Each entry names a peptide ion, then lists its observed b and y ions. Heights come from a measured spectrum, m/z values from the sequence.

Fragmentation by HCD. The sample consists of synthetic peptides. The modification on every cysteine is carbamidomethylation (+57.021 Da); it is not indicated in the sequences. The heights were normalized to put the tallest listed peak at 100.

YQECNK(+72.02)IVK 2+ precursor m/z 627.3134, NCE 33
147.113 81 y1
246.181 55 y2
292.129 100 b2
359.265 31 y3
421.172 9 b3
559.381 22 y4
673.424 35 y5
1008.445 4 b7

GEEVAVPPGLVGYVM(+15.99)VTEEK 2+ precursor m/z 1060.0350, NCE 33
147.113 35 y1
187.071 57 b2
276.155 17 y2
316.114 97 b3
415.182 54 b4
486.219 100 b5
506.246 20 y4
585.288 17 b6
605.314 8 y5
719.368 7 y13^2
752.349 13 y6
767.895 48 y14^2
779.393 25 b8
851.418 13 y7
1071.503 23 y9
1170.571 13 y10
1340.677 9 y12
1437.729 9 y13
1534.782 67 y14

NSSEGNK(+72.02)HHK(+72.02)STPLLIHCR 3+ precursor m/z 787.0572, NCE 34
175.119 63 y1
202.082 100 b2
289.114 6 b3
632.289 6 b10^2
675.805 7 b11^2
726.329 10 b12^2
926.396 7 b8
971.507 13 y15^2
1063.455 20 b9

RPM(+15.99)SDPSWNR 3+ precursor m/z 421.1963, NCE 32
175.119 100 y1
201.102 19 b3^2
238.124 3 y3^2
244.618 1 b4^2
254.161 26 b2
289.162 10 y2
302.131 6 b5^2
330.167 18 y5^2
350.658 3 b6^2
401.197 16 b3
475.241 27 y3
488.229 11 b4
504.714 1 y8^2
562.273 22 y4
603.255 40 b5
659.326 29 y5
700.308 1 b6
774.353 1 y6
787.340 3 b7

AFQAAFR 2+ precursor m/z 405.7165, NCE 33
175.119 84 y1
219.113 17 b2
322.187 18 y2
347.171 6 b3
393.224 32 y3
418.208 2 b4
464.262 100 y4
592.320 96 y5
739.389 6 y6

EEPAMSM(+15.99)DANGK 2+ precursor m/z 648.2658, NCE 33
147.113 100 y1
204.134 9 y2
259.092 51 b2
389.214 5 y4
519.223 22 y10^2
651.277 14 y6
869.349 8 y8
940.386 8 y9
1037.439 5 y10